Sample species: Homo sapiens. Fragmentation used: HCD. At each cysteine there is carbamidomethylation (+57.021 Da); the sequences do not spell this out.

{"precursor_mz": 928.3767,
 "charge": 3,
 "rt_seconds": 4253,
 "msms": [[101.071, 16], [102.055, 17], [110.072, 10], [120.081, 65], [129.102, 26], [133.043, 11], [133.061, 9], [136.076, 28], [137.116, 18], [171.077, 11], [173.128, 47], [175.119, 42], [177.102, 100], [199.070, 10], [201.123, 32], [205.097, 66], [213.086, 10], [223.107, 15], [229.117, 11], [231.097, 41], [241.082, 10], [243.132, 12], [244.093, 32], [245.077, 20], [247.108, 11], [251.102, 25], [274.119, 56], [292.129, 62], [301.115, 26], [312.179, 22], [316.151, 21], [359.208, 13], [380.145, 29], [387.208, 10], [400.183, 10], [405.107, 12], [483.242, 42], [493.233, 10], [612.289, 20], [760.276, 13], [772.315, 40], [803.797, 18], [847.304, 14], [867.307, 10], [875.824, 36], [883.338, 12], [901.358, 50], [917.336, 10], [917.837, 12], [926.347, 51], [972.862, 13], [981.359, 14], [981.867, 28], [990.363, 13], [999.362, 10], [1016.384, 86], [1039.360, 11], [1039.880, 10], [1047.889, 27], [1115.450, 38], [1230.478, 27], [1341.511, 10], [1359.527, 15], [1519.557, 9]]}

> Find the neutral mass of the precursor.
2782.108 Da, from (m/z − 1.00728) × 3.

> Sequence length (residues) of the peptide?
A total of 24 residues.

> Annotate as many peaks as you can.
175.119 → y1
312.179 → y2
483.242 → y4
612.289 → y5
772.315 → y6
901.358 → y7
1016.384 → y8
1115.450 → y9
1230.478 → y10
1359.527 → y11
1519.557 → y12
760.276 → y12^2
803.797 → y13^2
847.304 → y14^2
875.824 → y15^2
926.347 → y16^2
1047.889 → y18^2
205.097 → y3-NH3^2
883.338 → y7-H2O
999.362 → y8-NH3
1341.511 → y11-H2O
867.307 → y15-NH3^2
917.336 → y16-H2O^2
917.837 → y16-NH3^2
981.867 → y17-NH3^2
101.071 → a1
173.128 → internal SL-CO
201.123 → internal SL
229.117 → internal LD
244.093 → internal DQ
245.077 → internal ED
274.119 → internal GFS-H2O
292.129 → internal GFS
301.115 → internal EGN
316.151 → internal SLD
405.107 → internal CED
102.055 → imm(E)
110.072 → imm(H)
120.081 → imm(F)
133.043 → imm(C(cam))

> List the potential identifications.
QRGFSLDQTGSSCEDVDECEGNHR, probability 90%